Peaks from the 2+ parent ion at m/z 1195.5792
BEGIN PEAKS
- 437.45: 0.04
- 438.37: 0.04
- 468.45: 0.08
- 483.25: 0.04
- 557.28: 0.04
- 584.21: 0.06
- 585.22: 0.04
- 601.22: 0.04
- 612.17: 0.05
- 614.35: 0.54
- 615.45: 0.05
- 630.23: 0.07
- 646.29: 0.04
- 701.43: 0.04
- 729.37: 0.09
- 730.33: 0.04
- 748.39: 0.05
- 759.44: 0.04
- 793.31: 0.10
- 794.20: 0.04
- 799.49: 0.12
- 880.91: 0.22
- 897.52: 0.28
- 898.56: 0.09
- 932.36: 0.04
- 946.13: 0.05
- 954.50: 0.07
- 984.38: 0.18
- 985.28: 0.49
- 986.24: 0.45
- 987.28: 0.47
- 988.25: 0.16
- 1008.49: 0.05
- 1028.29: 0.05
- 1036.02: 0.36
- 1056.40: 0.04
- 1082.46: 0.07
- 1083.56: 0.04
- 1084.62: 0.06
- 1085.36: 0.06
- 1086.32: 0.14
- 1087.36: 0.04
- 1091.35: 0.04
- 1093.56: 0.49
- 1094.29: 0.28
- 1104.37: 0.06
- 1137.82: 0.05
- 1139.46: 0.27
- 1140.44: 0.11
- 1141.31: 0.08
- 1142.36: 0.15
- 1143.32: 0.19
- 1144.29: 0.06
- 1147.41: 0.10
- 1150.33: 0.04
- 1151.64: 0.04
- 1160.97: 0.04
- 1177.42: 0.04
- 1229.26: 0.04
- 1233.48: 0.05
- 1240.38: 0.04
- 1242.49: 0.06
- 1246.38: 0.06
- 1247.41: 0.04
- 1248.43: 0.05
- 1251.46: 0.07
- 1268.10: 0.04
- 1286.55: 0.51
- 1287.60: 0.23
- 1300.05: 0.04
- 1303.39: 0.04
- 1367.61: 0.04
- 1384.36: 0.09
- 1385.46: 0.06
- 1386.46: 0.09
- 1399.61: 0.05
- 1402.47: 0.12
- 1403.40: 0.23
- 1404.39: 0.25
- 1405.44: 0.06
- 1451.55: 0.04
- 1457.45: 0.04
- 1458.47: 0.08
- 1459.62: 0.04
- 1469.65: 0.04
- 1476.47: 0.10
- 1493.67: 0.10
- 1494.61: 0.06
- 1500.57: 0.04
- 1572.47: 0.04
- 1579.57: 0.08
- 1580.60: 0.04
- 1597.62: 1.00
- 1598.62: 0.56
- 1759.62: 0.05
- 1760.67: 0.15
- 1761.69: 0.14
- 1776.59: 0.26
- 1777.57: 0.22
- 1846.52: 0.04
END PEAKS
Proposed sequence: FGDYFYPTIFGGQPADPEKLK, probable, 90%
Share of listed intensity explained: 56%
Cleavages seen: 13 of 20
Stretches of unproven order: F1-G2, G12-Q13, P14-A15, P17-K21
Ion assignments: y15 1597.62 | y15 iso1 1598.62 | y5 614.35 | y12 1286.55 | y19 2+ 1093.56 | y18 2+ 1036.02 | y8 897.52 | y11 1139.46 | b16 1776.59 | y12 iso1 1287.60 | b16 iso1 1777.57 | y16 2+ 880.91 | y16 1760.67 | y16 iso1 1761.69 | b9-H2O 1086.32 | y15 2+ 799.49 | y11 iso1 1140.44 | b6 793.31 | b13 1493.67 | b13-NH3 1476.47 | y8 iso1 898.56 | y6 729.37 | y17 2+ 954.50 | y10 1082.46 | b5 630.23 | b10 1251.46 | b13 iso1 1494.61 | b9 1104.37 | b5-H2O 612.17 | y13 1399.61 | y9-NH3 1008.49 | y5 iso1 615.45 | b16-NH3 1759.62 | b10-H2O 1233.48 | b4 483.25 | y6 iso1 730.33 | y10 iso1 1083.56 | b9-H2O iso1 1087.36 | y14 1500.57 | b14-H2O 1572.47 | b6 iso1 794.20

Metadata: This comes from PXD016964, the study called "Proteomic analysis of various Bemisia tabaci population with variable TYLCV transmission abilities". Source organism: Bemisia tabaci. Conditions of this sample: material: whole adult insects; medium: cotton seedlings. The protease here was trypsin. Acquisition was done on LTQ Orbitrap Velos. Fragment m/z values are accurate only to about 0.5.